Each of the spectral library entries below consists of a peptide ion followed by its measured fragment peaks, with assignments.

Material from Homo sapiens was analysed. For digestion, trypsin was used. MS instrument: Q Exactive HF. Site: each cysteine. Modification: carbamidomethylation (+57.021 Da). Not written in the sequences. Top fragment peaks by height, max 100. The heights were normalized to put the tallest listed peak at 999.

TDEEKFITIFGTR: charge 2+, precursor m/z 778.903
110.071	341	?
113.876	241	?
129.102	728	?
203.808	285	?
217.081	399	b2+
240.135	274	?
243.337	242	?
279.929	245	?
346.123	298	b3+
384.674	265	?
475.172	328	b4+
592.986	290	?
598.352	260	?
694.389	498	y6+
788.414	301	?
807.467	822	y7+
954.530	999	y8+
1007.413	293	?
1083.650	283	?
Estimated confidence: 99%

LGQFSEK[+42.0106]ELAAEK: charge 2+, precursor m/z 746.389
106.758	64	?
110.072	104	?
110.575	77	?
120.081	203	immonium F
126.092	236	immonium K(ac)-NH3
129.066	75	?
129.102	251	y1-H2O+
130.086	151	y1-NH3+
139.691	82	?
143.118	113	a2+
147.113	314	y1+
169.062	90	?
171.113	324	b2+
186.087	280	int(GQ)
188.140	189	?
212.958	196	?
212.982	137	?
231.113	157	?
248.139	119	?
258.143	166	y2-H2O+
271.176	173	a3+
273.833	66	?
276.156	152	y2+
282.145	78	b3-NH3+
288.133	74	?
290.376	67	?
299.171	818	b3+
300.149	72	?
304.149	140	?
333.154	107	int(GQF)
347.191	399	y3+
361.149	68	?
387.189	124	int(SEK[+42.0106])
413.237	113	int(K[+42.0106]EL)
418.229	674	y4+
446.237	97	b4+
531.313	233	y5+
629.308	108	?
646.389	98	?
652.328	391	y11-H2O++
660.357	370	y6+
663.314	121	?
672.325	85	?
700.361	102	?
830.461	354	y7+
831.475	119	?
949.296	81	?
959.501	290	y8+
1046.533	999	y9+
1193.602	507	y10+
1431.627	95	?
Estimated confidence: 99%

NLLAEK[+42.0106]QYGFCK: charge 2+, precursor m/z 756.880
120.081	95	immonium F
126.091	196	immonium K(ac)-NH3
129.103	76	y1-H2O+
136.076	41	immonium Y
147.113	49	y1+
155.117	87	?
171.596	39	?
183.112	100	?
200.139	999	a2+
212.395	186	?
212.421	104	?
223.055	42	?
228.134	434	b2+
231.038	41	?
233.430	39	?
282.145	80	?
282.178	64	?
289.133	50	y2-H2O+
299.172	99	int(K[+42.0106]Q)
307.143	260	y2+
324.193	61	b3-NH3+
341.217	407	b3+
454.214	76	y3+
511.231	254	y4+
515.989	44	?
674.293	253	y5+
706.605	48	?
709.534	45	?
785.319	63	y6-NH3+
802.354	85	y6+
972.466	158	y7+
1101.496	125	y8+
1172.540	300	y9+
1174.524	76	?
1285.613	106	y10+
Estimated confidence: 99%

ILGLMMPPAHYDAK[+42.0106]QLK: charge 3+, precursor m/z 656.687
136.076	174	immonium Y
147.113	397	y1+
159.091	189	?
171.112	123	int(LG)
183.150	93	?
185.165	96	?
199.180	999	a2+
227.175	331	b2+
244.166	167	?
257.131	271	?
260.194	117	y2+
266.151	106	int(PPA)
284.196	567	b3+
302.153	420	int(GLM)
304.097	229	?
329.157	431	?
337.162	200	?
341.148	101	?
371.737	108	?
403.208	112	int(PPAH)
432.230	138	?
493.252	275	?
606.820	208	y10++
607.321	275	y10++ 13C
629.397	260	y5+
654.342	111	?
703.385	347	?
802.459	229	?
807.353	113	?
845.167	114	?
907.497	132	y7+
922.450	168	?
1044.556	144	y8+
1050.489	162	?
1115.575	159	y9+
1163.588	137	?
1181.609	119	?
1212.636	269	y10+
1309.689	733	y11+
Estimated confidence: 99%

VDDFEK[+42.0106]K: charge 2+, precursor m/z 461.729
70.066	31	?
72.081	999	immonium V
84.081	157	immonium K-NH3
86.097	19	?
88.040	14	immonium D
120.082	66	immonium F
126.092	303	immonium K(ac)-NH3
129.102	42	y1-H2O+
130.087	28	y1-NH3+
143.118	49	immonium K(ac)
147.113	40	y1+
149.045	20	?
161.423	12	?
169.097	164	?
175.119	51	?
187.108	162	a2+
201.123	34	?
213.732	37	?
215.103	98	b2+
225.041	18	?
235.108	46	int(DF-CO)
263.103	26	int(DF)
276.166	14	?
277.117	21	int(FE)
282.144	30	int(EK[+42.0106]-H2O)
299.208	33	y2-H2O+
300.155	34	int(EK[+42.0106])
304.157	21	?
317.218	303	y2+
330.129	34	b3+
341.019	45	?
359.029	182	?
378.131	32	int(DDF)
392.145	27	int(DFE)
409.171	14	?
428.191	17	?
428.248	76	y3-H2O+
429.087	42	?
444.237	14	?
445.219	15	?
446.258	60	y3+
447.220	21	int(FEK[+42.0106])
470.288	12	?
593.331	92	y4+
594.321	19	?
708.352	92	y5+
798.943	13	?
823.385	38	y6+
Estimated confidence: 99%